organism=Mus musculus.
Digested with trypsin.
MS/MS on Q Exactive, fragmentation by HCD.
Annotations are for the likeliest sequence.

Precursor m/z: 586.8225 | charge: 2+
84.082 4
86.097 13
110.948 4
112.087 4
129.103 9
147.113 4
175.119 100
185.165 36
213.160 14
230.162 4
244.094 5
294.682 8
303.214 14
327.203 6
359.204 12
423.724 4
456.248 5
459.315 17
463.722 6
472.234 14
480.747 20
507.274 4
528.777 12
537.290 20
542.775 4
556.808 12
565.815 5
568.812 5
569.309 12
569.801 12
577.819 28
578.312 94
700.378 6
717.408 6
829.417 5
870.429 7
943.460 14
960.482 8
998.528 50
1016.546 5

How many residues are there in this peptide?
9 amino acid residues.

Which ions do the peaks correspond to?
y1 (175.119) | y2 (303.214) | y3 (459.315) | y4(2+) (294.682) | y5 (717.408) | y5(2+) (359.204) | y6(2+) (423.724) | y7 (960.482) | y7(2+) (480.747) | y8(2+) (537.290) | b2 (213.160) | b3 (327.203) | b4 (456.248) | b7 (870.429) | b8 (998.528) | y5-NH3 (700.378) | y6-NH3 (829.417) | y7-NH3 (943.460) | y7-NH3(2+) (472.234) | y8-NH3(2+) (528.777) | a2 (185.165) | p-H2O(2+) (577.819) | p-NH3(2+) (578.312) | internal-NE (244.094) | imm. K-NH3 (84.082) | imm. L/I (86.097) | imm. R-NH3 (112.087)

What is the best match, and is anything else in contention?
- VLNEEERKR	near certain

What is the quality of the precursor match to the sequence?
Error -0.4 ppm vs. calculated m/z 586.8227.